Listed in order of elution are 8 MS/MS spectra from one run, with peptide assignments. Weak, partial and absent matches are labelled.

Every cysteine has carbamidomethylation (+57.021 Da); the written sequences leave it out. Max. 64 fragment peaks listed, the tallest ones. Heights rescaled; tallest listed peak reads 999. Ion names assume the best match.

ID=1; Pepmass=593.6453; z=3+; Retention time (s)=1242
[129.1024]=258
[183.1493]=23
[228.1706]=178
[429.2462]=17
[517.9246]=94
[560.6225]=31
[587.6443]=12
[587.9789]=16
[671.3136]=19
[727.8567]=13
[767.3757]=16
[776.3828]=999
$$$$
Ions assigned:
mz,ion
429.2462,y4
671.3136,y12^2
727.8567,y13^2 +I
776.3828,y14^2 +P
517.9246,y14^3
560.6225,y15^3 +K
228.1706,b2 +VK
129.1024,y1-H2O
767.3757,y14-H2O^2
587.6443,precursor-H2O^3
587.9789,precursor-H2O^3+i
Candidates:
1) VKPISLADHCTQPGQK (prob. 90%)
Mods: only the fixed ones

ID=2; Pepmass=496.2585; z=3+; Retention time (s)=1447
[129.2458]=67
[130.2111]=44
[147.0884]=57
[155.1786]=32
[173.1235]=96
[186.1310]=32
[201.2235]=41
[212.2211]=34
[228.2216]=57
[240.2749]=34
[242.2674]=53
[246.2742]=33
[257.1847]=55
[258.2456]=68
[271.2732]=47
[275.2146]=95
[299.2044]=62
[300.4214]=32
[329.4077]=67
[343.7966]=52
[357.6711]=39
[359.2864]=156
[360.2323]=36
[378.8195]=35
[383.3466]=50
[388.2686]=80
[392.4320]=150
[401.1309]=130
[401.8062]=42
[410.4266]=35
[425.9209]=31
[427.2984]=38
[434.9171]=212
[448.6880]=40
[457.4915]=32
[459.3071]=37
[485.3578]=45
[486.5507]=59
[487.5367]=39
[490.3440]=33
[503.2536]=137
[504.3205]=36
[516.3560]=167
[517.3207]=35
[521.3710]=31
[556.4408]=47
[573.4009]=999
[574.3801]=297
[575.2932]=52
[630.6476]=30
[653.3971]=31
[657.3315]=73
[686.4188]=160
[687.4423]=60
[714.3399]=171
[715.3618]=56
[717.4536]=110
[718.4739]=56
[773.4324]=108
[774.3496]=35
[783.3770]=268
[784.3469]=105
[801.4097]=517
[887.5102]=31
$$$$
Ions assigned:
mz,ion
686.4188,y7
887.5102,y10 +GGS
Candidates:
1) DSRGSPGGSLGGALQK (prob. 60%)

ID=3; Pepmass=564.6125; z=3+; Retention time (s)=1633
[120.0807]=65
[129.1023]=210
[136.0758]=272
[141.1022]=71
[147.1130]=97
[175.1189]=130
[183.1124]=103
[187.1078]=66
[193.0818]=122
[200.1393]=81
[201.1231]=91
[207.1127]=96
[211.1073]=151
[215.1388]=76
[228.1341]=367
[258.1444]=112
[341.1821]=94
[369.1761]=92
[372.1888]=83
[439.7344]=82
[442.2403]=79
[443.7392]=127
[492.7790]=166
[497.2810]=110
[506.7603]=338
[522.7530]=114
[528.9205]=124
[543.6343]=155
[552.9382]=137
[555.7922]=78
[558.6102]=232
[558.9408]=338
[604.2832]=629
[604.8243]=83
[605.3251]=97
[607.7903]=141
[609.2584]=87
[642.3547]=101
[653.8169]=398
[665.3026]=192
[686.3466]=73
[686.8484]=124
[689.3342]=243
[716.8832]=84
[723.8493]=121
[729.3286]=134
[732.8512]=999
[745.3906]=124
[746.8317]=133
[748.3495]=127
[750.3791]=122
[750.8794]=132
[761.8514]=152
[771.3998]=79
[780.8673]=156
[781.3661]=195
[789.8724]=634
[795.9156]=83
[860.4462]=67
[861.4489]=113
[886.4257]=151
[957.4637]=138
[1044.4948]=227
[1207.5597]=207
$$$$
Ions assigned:
mz,ion
147.1130,y1 +K
442.2403,y4 +SAH
642.3547,y6 +SL
771.3998,y7 +E
886.4257,y8 +D
957.4637,y9 +A
1044.4948,y10 +S
522.7530,y10^2
1207.5597,y11 +Y
604.2832,y11^2
653.8169,y12^2 +V
689.3342,y13^2 +A
732.8512,y14^2 +S
789.8724,y15^2 +N
228.1341,b2 +IN
129.1023,y1-H2O
723.8493,y14-H2O^2
780.8673,y15-H2O^2
781.3661,y15-NH3^2
211.1073,b2-NH3
369.1761,b4-NH3
200.1393,a2
558.6102,precursor-H2O^3
558.9408,precursor-NH3^3
183.1124,int. SL-H2O
201.1231,int. SL
258.1444,int. SAV
372.1888,int. NSAV
136.0758,immonium Y
Candidates:
1) INSAVYSADESLSAHK (prob. 99%)
Mods: none

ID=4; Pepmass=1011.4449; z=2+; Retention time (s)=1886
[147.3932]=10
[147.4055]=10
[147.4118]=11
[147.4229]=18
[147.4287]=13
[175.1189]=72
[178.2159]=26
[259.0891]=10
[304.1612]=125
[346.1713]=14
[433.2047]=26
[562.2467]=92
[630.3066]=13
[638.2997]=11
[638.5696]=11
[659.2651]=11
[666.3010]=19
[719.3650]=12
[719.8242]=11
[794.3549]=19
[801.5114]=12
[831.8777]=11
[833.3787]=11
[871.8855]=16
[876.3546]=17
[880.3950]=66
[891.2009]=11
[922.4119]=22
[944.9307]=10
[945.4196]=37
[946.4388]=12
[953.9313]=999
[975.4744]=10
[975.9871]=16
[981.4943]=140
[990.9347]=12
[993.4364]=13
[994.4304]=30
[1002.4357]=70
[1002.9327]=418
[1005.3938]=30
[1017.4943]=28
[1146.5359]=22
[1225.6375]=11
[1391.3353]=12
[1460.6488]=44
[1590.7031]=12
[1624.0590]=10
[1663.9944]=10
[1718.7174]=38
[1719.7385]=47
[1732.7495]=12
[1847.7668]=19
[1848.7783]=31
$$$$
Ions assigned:
mz,ion
175.1189,y1 +R
304.1612,y2 +E
433.2047,y3 +E
562.2467,y4 +E
833.3787,y6 +RD
1017.4943,y8 +AL
1146.5359,y9 +E
638.2997,y10^2 +E
719.8242,y11^2 +Y
831.8777,y13^2 +SH
880.3950,y14^2 +P
953.9313,y15^2 +F
876.3546,b7
1005.3938,b8 +E
1460.6488,b12
1718.7174,b14 +EE
1847.7668,b15 +E
659.2651,y5-H2O
871.8855,y14-NH3^2
944.9307,y15-H2O^2
945.4196,y15-NH3^2
1002.4357,precursor-H2O^2
1002.9327,precursor-NH3^2
1848.7783,b15+i
Candidates:
1) DFPSHYEEALRDEEER (prob. 99%)
Mods: none

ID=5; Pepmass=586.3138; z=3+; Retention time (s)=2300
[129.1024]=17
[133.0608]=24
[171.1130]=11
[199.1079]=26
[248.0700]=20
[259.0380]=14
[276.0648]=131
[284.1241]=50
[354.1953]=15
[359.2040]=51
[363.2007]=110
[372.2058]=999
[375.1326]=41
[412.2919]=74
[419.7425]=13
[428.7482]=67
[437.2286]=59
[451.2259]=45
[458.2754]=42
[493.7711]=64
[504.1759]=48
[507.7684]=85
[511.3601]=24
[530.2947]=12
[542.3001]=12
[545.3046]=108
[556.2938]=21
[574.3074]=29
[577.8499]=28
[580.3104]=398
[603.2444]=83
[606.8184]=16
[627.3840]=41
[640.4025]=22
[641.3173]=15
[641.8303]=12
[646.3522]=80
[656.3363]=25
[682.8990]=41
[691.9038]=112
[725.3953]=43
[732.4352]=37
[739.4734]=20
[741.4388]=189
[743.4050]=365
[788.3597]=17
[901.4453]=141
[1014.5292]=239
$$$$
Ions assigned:
mz,ion
359.2040,y3 +SPR
458.2754,y4 +V
545.3046,y5 +S
646.3522,y6 +T
743.4050,y7 +P
372.2058,y7^2
428.7482,y8^2 +L
577.8499,y11^2 +KGL
627.3840,y12^2 +V
691.9038,y13^2 +E
741.4388,y14^2 +V
276.0648,b2 +DC
375.1326,b3 +V
504.1759,b4 +E
603.2444,b5 +V
788.3597,b7 +KG
901.4453,b8 +L
451.2259,b8^2
1014.5292,b9 +L
507.7684,b9^2
556.2938,b10^2 +P
606.8184,b11^2 +T
725.3953,y7-H2O
363.2007,y7-H2O^2
419.7425,y8-H2O^2
682.8990,y13-H2O^2
732.4352,y14-H2O^2
248.0700,a2
580.3104,precursor-H2O^3
171.1130,int. GL
199.1079,int. PT
412.2919,int. KGLL
Candidates:
1) DCVEVKGLLPTSVSPR (prob. 99%)
Mods: only the fixed ones

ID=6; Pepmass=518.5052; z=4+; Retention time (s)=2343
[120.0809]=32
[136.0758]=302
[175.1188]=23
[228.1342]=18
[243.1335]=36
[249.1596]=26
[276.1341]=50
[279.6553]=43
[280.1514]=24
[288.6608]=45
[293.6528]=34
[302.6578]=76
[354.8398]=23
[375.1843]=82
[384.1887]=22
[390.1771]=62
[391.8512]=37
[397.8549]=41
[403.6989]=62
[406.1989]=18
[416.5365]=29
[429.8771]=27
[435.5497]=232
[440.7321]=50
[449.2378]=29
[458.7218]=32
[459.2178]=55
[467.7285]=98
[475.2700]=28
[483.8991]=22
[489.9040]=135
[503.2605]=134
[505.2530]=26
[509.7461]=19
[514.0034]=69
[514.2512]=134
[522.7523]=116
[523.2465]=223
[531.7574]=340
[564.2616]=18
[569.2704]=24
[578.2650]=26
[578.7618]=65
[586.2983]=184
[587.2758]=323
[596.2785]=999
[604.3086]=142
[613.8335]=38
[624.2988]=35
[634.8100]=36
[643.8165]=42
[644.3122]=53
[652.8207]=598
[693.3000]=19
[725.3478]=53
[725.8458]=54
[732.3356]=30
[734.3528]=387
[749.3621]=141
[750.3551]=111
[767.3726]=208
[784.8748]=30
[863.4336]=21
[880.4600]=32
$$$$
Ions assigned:
mz,ion
175.1188,y1 +R
449.2378,y3 +HH
564.2616,y4 +D
693.3000,y5 +E
403.6989,y6^2 +L
467.7285,y7^2 +Q
531.7574,y8^2 +Q
354.8398,y8^3
596.2785,y9^2 +E
397.8549,y9^3
652.8207,y10^2 +L
435.5497,y10^3
734.3528,y11^2 +Y
489.9040,y11^3
784.8748,y12^2 +T
276.1341,b2 +FQ
390.1771,b3 +N
503.2605,b4 +L
604.3086,b5 +T
767.3726,b6 +Y
880.4600,b7 +L
458.7218,y7-H2O^2
459.2178,y7-NH3^2
522.7523,y8-H2O^2
523.2465,y8-NH3^2
643.8165,y10-H2O^2
644.3122,y10-NH3^2
725.3478,y11-H2O^2
725.8458,y11-NH3^2
586.2983,b5-H2O
749.3621,b6-H2O
863.4336,b7-NH3
475.2700,a4
514.0034,precursor-H2O^4
514.2512,precursor-NH3^4
228.1342,int. NL
243.1335,int. LE
406.1989,int. YLE
120.0809,immonium F
136.0758,immonium Y
Candidates:
1) FQNLTYLEQQLEDHHR (prob. 99%)
Mods: none

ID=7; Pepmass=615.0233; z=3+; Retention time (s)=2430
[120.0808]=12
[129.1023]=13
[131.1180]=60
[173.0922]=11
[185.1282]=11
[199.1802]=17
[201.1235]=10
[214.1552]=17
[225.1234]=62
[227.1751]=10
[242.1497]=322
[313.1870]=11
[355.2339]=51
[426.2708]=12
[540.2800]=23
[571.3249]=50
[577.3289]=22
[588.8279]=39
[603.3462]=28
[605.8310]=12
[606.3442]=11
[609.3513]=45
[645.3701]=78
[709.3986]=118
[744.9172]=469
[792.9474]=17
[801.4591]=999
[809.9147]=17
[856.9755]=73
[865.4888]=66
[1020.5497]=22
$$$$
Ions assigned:
mz,ion
1020.5497,y9
588.8279,y10^2 +R
645.3701,y11^2 +L
709.3986,y12^2 +Q
744.9172,y13^2 +A
801.4591,y14^2 +I
865.4888,y15^2 +Q
577.3289,y15^3
242.1497,b2 +LQ
355.2339,b3 +I
426.2708,b4 +A
792.9474,y14-NH3^2
856.9755,y15-NH3^2
225.1234,b2-NH3
214.1552,a2
609.3513,precursor-NH3^3
185.1282,int. IA
313.1870,int. QIA
Candidates:
1) LQIAQLRPSSNYLALR (prob. 90%)
Mods: none

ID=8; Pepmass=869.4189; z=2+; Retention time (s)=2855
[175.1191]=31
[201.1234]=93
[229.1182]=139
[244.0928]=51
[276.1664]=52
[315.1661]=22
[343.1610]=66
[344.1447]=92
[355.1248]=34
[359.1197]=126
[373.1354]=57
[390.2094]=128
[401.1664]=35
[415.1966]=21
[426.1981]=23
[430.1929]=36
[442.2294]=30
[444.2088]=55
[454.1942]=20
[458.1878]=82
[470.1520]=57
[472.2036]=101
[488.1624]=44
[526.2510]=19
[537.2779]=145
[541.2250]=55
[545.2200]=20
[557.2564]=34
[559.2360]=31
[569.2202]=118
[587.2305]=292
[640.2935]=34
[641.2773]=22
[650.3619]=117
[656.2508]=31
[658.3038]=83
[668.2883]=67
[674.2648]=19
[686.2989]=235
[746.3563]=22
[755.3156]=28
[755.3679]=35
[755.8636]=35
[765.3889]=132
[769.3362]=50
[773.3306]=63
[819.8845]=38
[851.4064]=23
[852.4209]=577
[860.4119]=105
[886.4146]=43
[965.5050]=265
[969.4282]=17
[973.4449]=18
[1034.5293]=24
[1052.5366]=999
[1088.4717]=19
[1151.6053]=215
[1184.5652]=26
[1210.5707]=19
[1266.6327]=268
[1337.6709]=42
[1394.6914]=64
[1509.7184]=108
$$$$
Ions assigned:
mz,ion
175.1191,y1 +R
276.1664,y2 +T
390.2094,y3 +N
537.2779,y4 +F
650.3619,y5 +L
765.3889,y6 +D
852.4209,y7 +S
965.5050,y8 +I
1052.5366,y9 +S
1151.6053,y10 +V
1266.6327,y11 +D
1337.6709,y12 +A
1394.6914,y13 +G
1509.7184,y14 +D
755.3679,y14^2
819.8845,y15^2 +E
229.1182,b2 +VE
344.1447,b3 +D
401.1664,b4 +G
472.2036,b5 +A
587.2305,b6 +D
686.2989,b7 +V
773.3306,b8 +S
886.4146,b9 +I
973.4449,b10 +S
1088.4717,b11 +D
1034.5293,y9-H2O
746.3563,y14-H2O^2
454.1942,b5-H2O
569.2202,b6-H2O
668.2883,b7-H2O
755.3156,b8-H2O
201.1234,a2
444.2088,a5
559.2360,a6
658.3038,a7
860.4119,precursor-H2O^2
244.0928,int. DGA
343.1610,int. GADV
359.1197,int. DGAD
373.1354,int. EDGA
755.8636,y14^2+i
Candidates:
1) VEDGADVSISDLFNTR (prob. 99%)
Mods: none

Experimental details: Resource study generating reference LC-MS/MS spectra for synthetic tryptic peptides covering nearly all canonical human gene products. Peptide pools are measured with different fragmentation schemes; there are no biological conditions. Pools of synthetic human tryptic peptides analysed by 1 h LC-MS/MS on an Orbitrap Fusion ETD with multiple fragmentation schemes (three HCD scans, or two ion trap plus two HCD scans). Conditions of this sample: run type: standard. Fragmentation | HCD. The sample consists of synthetic peptides.